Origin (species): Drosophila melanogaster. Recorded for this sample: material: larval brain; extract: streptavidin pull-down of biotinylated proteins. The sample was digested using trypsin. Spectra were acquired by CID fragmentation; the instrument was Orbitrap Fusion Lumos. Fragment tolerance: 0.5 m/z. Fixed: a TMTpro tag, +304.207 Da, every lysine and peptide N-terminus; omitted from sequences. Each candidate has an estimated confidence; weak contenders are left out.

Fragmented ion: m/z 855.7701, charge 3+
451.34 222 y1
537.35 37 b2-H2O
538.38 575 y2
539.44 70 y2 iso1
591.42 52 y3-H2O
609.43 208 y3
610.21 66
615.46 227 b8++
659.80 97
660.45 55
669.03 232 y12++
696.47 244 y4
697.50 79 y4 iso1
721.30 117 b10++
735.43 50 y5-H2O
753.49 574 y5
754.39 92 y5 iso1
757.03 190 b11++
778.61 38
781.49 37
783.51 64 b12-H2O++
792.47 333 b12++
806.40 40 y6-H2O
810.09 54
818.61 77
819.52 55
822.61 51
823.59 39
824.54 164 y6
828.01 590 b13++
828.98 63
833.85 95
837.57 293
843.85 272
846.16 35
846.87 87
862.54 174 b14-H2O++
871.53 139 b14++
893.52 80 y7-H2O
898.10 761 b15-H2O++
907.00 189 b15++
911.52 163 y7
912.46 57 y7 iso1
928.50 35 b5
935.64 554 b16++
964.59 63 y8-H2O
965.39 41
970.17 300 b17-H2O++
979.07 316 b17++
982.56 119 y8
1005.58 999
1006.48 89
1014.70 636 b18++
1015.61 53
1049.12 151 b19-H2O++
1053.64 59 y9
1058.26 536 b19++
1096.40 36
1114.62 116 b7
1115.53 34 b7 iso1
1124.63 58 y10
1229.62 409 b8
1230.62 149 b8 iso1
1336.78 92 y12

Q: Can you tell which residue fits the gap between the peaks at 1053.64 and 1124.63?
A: Between the peaks lies a gap of 70.99, matching alanine (A), for which the residue mass is 71.04.

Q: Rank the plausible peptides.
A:
1. LHEEDSVDPDAAASAGSASK - almost certain

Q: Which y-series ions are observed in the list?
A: y1, y2, y3, y4, y5, y6, y7, y8, y9, y10 and y12.

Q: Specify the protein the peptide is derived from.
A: peptidylprolyl isomerase (Moca-cyp, Q8IGV4), residues 943 to 962.

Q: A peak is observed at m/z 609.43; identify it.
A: The ion y3 accounts for m/z 609.43: the last 3 residues (ASK), charge 1+.

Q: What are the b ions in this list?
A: b5, b7, b8, b10, b11, b12, b13, b14, b15, b16, b17, b18 and b19.